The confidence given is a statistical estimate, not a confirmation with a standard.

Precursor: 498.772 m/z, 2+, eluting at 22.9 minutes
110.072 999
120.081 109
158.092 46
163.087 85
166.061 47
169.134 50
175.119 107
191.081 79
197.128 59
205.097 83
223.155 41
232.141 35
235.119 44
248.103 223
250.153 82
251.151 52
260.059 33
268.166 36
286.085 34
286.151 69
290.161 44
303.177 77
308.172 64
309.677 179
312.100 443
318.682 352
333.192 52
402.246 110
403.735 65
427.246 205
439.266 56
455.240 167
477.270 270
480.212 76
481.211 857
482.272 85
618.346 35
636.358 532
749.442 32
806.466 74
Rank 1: [+43.0058]-FGIHPVAGR - 0.90
Mods: carbamylation on the N-terminus
Formula: C45H69N15O11
Bonds covered: 8 of 8
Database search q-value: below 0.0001
From protein: NAD(P) transhydrogenase, mitochondrial (Nnt, Q61941)
Position in protein: 960-968
Species: Mus musculus
Precursor neutral mass: 995.529 Da
Assignments:
| m/z | ion |
|---|---|
| 175.119 | y1 |
| 232.141 | y2 |
| 303.177 | y3 |
| 402.246 | y4 |
| 250.153 | y5++ |
| 636.358 | y6 |
| 318.682 | y6++ |
| 749.442 | y7 |
| 806.466 | y8 |
| 403.735 | y8++ |
| 191.081 | b1 |
| 248.103 | b2 |
| 158.092 | y1-NH3 |
| 286.151 | y3-NH3 |
| 482.272 | y5-NH3 |
| 163.087 | a1 |
| 333.192 | a3 |
| 169.134 | int(PV-CO) |
| 197.128 | int(PV) |
| 223.155 | int(IH-CO) |
| 235.119 | int(HP) |
| 251.151 | int(IH) |
| 268.166 | int(PVA) |
| 308.172 | int(GIH) |
| 110.072 | imm H |
| 120.081 | imm F |

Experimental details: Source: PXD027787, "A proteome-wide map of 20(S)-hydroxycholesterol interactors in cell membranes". Derived from Mus musculus. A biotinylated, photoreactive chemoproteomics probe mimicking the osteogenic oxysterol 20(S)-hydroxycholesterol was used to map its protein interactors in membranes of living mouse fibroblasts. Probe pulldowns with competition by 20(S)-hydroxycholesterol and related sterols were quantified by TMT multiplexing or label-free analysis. The proteins underwent trypsin digestion. Fragmentation = HCD.